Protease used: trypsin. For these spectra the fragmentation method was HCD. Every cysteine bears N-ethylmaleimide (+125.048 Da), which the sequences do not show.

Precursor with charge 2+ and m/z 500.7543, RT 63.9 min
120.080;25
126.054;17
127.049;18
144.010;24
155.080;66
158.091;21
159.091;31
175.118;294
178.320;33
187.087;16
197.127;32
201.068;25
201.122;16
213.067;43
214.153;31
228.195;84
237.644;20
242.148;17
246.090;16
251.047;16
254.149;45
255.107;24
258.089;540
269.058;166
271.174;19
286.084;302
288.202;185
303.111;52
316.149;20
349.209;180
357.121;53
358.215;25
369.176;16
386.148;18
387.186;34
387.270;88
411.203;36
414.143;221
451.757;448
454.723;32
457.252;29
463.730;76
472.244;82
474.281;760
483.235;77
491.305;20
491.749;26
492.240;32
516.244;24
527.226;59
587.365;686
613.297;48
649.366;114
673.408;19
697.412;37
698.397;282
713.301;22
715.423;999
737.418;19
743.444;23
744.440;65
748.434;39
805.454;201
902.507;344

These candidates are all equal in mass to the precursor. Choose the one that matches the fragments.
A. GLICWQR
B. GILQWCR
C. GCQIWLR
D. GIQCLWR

C, sequence GCQIWLR. Tally of matched b and y ions: 2 for A, 2 for B, 11 for C and 4 for D.

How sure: very high, 99%
Interpreted peaks:
715.423,y5+
474.281,y3+
587.365,y4+
258.089,a2+
286.084,b2+
175.118,y1+
698.397,y5-NH3+
414.143,b3+
288.202,y2+
472.244,y6++
463.730,y6-NH3++
527.226,b4+
357.121,int(CQ)
492.240,p-NH3++
159.091,W immonium
214.153,int(QI-CO)
457.252,y3-NH3+
491.749,p-H2O++
358.215,y5++
713.301,b5+
158.091,y1-NH3+
271.174,y2-NH3+
386.148,a3+
242.148,int(QI)